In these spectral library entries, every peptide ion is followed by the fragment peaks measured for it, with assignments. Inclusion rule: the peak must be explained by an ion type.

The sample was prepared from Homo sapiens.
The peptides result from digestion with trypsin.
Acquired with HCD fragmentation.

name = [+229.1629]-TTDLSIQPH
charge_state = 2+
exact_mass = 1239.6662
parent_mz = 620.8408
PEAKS
110.071,59% imm H
156.077,100% y1
230.170,43% intact tag
235.120,62% y2-H2O
253.130,59% y2
364.163,13% y3-NH3
547.293,69% b3
660.380,42% b4
719.413,16% a5
729.397,38% b5-H2O
747.409,95% b5
832.498,15% a6
842.482,13% b6-H2O
860.495,29% b6
988.555,14% b7
Reliability: secure, 99%